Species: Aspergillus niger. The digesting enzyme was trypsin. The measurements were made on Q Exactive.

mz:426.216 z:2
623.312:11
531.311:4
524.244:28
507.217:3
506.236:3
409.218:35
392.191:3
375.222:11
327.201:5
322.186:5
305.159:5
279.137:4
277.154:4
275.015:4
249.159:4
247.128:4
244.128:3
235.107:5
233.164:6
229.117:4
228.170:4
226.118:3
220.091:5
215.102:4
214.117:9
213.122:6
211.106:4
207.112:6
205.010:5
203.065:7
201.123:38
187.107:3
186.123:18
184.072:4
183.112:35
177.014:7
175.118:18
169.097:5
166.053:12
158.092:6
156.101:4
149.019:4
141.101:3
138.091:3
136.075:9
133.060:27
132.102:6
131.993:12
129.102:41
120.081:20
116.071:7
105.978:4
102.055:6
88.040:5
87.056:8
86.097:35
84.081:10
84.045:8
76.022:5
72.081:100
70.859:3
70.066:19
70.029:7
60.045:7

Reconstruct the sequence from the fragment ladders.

The precursor appears at m/z 426.216 with charge 2+; its neutral mass is 850.417 Da.

y series from the C-terminal end, starting value H2O + H+ (19.018):
y1 175.118: +156.100 = R
y2 322.186: +147.068 = F
y3 409.218: +87.032 = S
y4 524.244: +115.026 = D
y5 623.312: +99.068 = V
From the final y ion to the full peptide (MH+): 228.11 = a gap that could be D + L/I, or E + V, or M + P

That gives [228.11 Da]VDSFR; these steps do not settle the rest.

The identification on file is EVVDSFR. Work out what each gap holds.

228.11: EV, 228.111 by calculation
Peptide mass: 850.418 Da (calculated).

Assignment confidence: firm, 99%
Explained peaks: {"72.08": "Imm-V", "201.12": "a2", "409.22": "y3", "524.24": "y4", "120.08": "Imm-F", "175.12": "y1", "623.31": "y5", "84.05": "Imm-E-H2O", "60.05": "Imm-S", "203.07": "DS internal", "102.06": "a1", "158.09": "y1-NH3", "207.11": "SF-CO internal", "235.11": "SF internal", "88.04": "Imm-D", "305.16": "y2-NH3", "322.19": "y2", "211.11": "b2-H2O", "215.10": "VD internal", "229.12": "b2", "506.24": "y4-H2O", "392.19": "y3-NH3", "187.11": "VD-CO internal", "507.22": "y4-NH3"}